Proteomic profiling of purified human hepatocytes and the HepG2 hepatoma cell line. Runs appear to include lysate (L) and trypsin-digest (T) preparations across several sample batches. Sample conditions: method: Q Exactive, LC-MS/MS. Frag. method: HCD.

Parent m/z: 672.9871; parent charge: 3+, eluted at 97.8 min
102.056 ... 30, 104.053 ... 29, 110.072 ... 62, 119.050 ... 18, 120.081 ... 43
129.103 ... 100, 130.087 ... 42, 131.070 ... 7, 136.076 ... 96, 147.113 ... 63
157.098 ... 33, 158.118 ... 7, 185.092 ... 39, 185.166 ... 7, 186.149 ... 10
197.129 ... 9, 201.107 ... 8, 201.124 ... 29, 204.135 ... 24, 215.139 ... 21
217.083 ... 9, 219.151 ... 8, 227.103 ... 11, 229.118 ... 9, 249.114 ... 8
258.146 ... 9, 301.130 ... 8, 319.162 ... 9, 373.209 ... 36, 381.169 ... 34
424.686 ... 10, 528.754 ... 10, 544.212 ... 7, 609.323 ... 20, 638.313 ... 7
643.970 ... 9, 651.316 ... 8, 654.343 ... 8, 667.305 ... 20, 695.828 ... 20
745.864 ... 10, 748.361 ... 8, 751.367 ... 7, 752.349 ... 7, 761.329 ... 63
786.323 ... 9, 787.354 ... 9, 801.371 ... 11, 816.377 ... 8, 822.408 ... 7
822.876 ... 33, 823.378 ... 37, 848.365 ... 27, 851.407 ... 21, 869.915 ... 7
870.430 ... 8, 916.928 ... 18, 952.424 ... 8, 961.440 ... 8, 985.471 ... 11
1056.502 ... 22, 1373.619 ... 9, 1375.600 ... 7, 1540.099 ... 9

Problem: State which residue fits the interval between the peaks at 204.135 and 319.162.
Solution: The separation is 115.027, consistent with asparagine (N) with deamidation at residue mass 115.027.

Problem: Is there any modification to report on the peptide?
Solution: Yes, the following: deamidation on N17.

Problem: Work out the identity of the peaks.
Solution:
102.056: imm. E
104.053: imm. M
129.103: y1-H2O+
130.087: y1-NH3+
147.113: y1+
157.098: a2+
185.092: b2+
204.135: y2+
319.162: y3+
381.169: y7++
424.686: y8++
528.754: b10++
667.305: p-NH3+++
751.367: y14++
761.329: y7+
848.365: y8+
851.407: y16++
916.928: y17++
961.440: y9+
1056.502: b10+
1373.619: y13+

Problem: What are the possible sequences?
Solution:
#1 SPMSLKPGEELSPTDEN(deam)GK: near certain